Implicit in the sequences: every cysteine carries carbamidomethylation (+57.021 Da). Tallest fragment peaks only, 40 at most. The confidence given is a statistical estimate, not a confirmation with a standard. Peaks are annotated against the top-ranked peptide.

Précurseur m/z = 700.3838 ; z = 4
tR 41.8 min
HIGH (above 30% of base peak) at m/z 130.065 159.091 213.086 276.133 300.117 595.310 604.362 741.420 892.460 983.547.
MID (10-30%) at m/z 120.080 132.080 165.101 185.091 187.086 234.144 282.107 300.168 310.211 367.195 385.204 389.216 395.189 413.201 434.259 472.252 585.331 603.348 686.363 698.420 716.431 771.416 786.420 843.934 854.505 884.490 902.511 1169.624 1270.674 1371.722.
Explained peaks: 234.14: y2 +SK, 434.26: y4 +SL, 604.36: y6 +GL, 741.42: y7 +H, 854.51: y8 +I, 983.55: y9 +E, 1169.62: y10 +W, 1270.67: y11 +T, 1371.72: y12 +T, 686.36: y12++, 786.42: y14++ +SL, 843.93: y15++ +D, 892.46: y16++ +P, 595.31: y16+++, 884.49: y23+++, 276.13: b2 +FQ, 389.22: b3 +I, 603.35: b5 +LT, 716.43: b6 +L, 902.51: b7 +W, 585.33: b5-H2O, 698.42: b6-H2O, 185.09: internal PD-CO, 213.09: internal PD, 282.11: internal PDS-H2O, 300.12: internal PDS, 300.17: internal LW, 413.20: internal LPDS, 120.08: immonium F, 159.09: immonium W
Interpretation: FQILTLWLPDSLTTWEIHGLSLSK - 99%
Mods: none | Chemical formula: C133H204N30O36 | Monoisotopic mass: 2797.5055 Da | Bonds covered: 18 of 23 | Observed mass: 2797.506 Da

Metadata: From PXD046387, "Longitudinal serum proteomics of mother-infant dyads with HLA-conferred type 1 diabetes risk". Sample organism: Homo sapiens. Sample conditions: material: serum; clinical group: HLA-conferred type 1 diabetes risk; time: time of delivery. The digestion used trypsin. Data were collected with HCD fragmentation on Q Exactive HF.